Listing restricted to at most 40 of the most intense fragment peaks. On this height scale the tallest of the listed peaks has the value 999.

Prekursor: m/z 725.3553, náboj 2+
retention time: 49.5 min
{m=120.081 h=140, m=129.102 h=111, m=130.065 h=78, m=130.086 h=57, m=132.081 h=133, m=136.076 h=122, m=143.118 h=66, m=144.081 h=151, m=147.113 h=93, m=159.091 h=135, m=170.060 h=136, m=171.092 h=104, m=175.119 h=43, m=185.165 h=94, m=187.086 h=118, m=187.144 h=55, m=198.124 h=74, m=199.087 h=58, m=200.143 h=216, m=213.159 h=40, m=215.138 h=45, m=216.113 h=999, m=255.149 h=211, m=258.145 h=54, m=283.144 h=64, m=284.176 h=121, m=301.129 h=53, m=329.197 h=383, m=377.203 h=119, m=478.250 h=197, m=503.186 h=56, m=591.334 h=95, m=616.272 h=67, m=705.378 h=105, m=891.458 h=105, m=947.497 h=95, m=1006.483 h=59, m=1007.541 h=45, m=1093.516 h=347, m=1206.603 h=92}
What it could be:
1. [+57.0215]-WISDWNLTTEK: probable, 85%
Modifications: carbamidomethylation on the N-terminus
Chemical formula: C66H96N16O21
Theoretical neutral mass: 1448.6936 Da
Error: +1.7 ppm
Matched intensity: 59%
Bond coverage: 9 of 10
Protein match: Eukaryotic translation initiation factor 3 subunit M (EIF3M, Q7L2H7)
What each peak is:
{m=120.081 h=140 "n/a", m=129.102 h=111 "y1-H2O", m=130.065 h=78 "n/a", m=130.086 h=57 "y1-NH3", m=132.081 h=133 "n/a", m=136.076 h=122 "n/a", m=143.118 h=66 "n/a", m=144.081 h=151 "n/a", m=147.113 h=93 "y1", m=159.091 h=135 "imm W", m=170.060 h=136 "n/a", m=171.092 h=104 "n/a", m=175.119 h=43 "n/a", m=185.165 h=94 "n/a", m=187.086 h=118 "n/a", m=187.144 h=55 "internal LT-CO", m=198.124 h=74 "n/a", m=199.087 h=58 "n/a", m=200.143 h=216 "n/a", m=213.159 h=40 "n/a", m=215.138 h=45 "internal LT", m=216.113 h=999 "a1", m=255.149 h=211 "n/a", m=258.145 h=54 "y2-H2O", m=283.144 h=64 "n/a", m=284.176 h=121 "n/a", m=301.129 h=53 "internal WN", m=329.197 h=383 "a2", m=377.203 h=119 "y3", m=478.250 h=197 "y4", m=503.186 h=56 "internal SDWN", m=591.334 h=95 "y5", m=616.272 h=67 "n/a", m=705.378 h=105 "y6", m=891.458 h=105 "y7", m=947.497 h=95 "n/a", m=1006.483 h=59 "y8", m=1007.541 h=45 "n/a", m=1093.516 h=347 "y9", m=1206.603 h=92 "y10"}

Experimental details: This one is from Homo sapiens. The peptides come from proteins digested with trypsin. Instrument: Q Exactive HF (fragmentation by HCD).